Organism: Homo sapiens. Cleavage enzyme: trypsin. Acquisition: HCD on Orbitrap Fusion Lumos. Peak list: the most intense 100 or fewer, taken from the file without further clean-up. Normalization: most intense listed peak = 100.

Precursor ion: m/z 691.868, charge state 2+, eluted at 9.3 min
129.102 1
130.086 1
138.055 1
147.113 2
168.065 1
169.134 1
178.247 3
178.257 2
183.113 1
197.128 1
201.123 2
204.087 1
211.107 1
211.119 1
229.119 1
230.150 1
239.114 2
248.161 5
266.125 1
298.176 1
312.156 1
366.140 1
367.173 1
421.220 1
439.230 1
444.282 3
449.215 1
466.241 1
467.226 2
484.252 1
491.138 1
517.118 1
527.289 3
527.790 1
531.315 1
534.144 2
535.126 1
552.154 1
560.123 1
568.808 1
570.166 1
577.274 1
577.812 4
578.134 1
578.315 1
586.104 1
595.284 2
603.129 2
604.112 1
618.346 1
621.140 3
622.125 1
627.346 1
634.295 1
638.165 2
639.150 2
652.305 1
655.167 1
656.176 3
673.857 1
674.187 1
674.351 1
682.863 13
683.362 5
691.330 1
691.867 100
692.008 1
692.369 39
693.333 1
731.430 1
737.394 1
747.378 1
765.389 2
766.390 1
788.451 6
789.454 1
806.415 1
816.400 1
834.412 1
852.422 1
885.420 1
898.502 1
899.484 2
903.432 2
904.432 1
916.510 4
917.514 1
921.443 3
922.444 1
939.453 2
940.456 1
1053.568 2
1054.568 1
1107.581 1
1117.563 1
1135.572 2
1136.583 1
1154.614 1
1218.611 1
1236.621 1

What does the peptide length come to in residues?
13 residues in total.

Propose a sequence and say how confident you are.
EVTHQGLSSPVTK
P(correct): 0.99

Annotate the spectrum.
129.102 -> y1-H2O | 130.086 -> y1-NH3 | 147.113 -> y1 | 169.134 -> int. PV-CO | 197.128 -> int. PV | 201.123 -> a2 | 211.107 -> b2-H2O | 211.119 -> int. TH-CO | 229.119 -> b2 | 230.150 -> y2-H2O | 239.114 -> int. TH | 248.161 -> y2 | 266.125 -> int. HQ | 298.176 -> int. PVT | 312.156 -> b3-H2O | 367.173 -> int. THQ | 439.230 -> a4 | 444.282 -> y4 | 449.215 -> b4-H2O | 466.241 -> int. VTHQ | 467.226 -> b4 | 527.289 -> y10²⁺ | 527.790 -> y10²⁺ iso1 | 531.315 -> y5 | 568.808 -> y11-H2O²⁺ | 577.274 -> b5-H2O | 577.812 -> y11²⁺ | 578.315 -> y11²⁺ iso1 | 595.284 -> b5 | 618.346 -> y6 | 627.346 -> y12²⁺ | 634.295 -> b6-H2O | 652.305 -> b6 | 682.863 -> prec-H2O²⁺ | 683.362 -> prec-H2O²⁺ iso1 | 691.867 -> prec²⁺ | 692.369 -> prec²⁺ iso1 | 731.430 -> y7 | 737.394 -> a7 | 747.378 -> b7-H2O | 765.389 -> b7 | 766.390 -> b7 iso1 | 788.451 -> y8 | 789.454 -> y8 iso1 | 834.412 -> b8-H2O | 852.422 -> b8 | 898.502 -> y9-H2O | 899.484 -> y9-NH3 | 916.510 -> y9 | 917.514 -> y9 iso1 | 921.443 -> b9-H2O | 922.444 -> b9-H2O iso1 | 939.453 -> b9 | 940.456 -> b9 iso1 | 1053.568 -> y10 | 1054.568 -> y10 iso1 | 1107.581 -> a11 | 1117.563 -> b11-H2O | 1135.572 -> b11 | 1136.583 -> b11 iso1 | 1154.614 -> y11 | 1218.611 -> b12-H2O | 1236.621 -> b12

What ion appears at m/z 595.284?
At m/z 595.284: b5, corresponding to the first 5 residues (EVTHQ), charge 1+.

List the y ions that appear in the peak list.
y1, y2, y4, y5, y6, y7, y8, y9, y10, y11 and y12.

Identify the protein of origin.
Immunoglobulin kappa constant (IGKC, P01834), residues 88 to 100; the same sequence is also encoded elsewhere (other genes: 1).

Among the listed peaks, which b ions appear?
b2, b4, b5, b6, b7, b8, b9, b11 and b12.